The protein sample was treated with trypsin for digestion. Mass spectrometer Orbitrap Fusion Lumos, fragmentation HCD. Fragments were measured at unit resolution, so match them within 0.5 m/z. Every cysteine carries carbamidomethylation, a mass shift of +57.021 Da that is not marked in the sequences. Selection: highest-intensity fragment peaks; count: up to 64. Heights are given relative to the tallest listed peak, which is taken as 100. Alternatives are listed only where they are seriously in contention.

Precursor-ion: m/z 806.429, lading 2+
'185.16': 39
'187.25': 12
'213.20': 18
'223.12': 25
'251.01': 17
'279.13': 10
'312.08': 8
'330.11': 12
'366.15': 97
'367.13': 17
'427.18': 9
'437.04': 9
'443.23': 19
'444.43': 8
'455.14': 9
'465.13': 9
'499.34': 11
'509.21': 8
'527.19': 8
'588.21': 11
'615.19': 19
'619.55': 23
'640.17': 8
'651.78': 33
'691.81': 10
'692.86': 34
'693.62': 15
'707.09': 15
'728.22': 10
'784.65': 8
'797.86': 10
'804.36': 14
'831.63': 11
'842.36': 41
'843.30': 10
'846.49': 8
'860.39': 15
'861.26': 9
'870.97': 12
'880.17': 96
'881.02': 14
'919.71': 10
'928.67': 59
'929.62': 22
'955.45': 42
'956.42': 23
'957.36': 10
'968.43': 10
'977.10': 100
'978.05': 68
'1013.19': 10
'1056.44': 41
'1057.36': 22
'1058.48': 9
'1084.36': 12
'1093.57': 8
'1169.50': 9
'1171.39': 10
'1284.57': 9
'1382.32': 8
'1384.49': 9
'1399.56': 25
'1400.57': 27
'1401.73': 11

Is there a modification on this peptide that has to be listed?
Yes, it is modified: a heavy SILAC label on K14.

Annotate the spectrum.
455.14: y4
615.19: y5
728.22: y6
842.36: y7
955.45: y8
1056.44: y9
1169.50: y10
1284.57: y11
1399.56: y12
213.20: b2
443.23: b4
185.16: a2
843.30: y7+i
956.42: y8+i
1057.36: y9+i
1400.57: y12+i

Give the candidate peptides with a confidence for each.
IVDDLTINLCNSVK(+8) - 99%

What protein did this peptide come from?
Collagen alpha-1(XII) chain (COL12A1, A0A4X1UX90), residues 1368 to 1381; number of other genes with the same peptide: 1.

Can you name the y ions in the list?
y4, y5, y6, y7, y8, y9, y10, y11 and y12.

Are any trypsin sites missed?
None.

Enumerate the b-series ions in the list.
b2 and b4.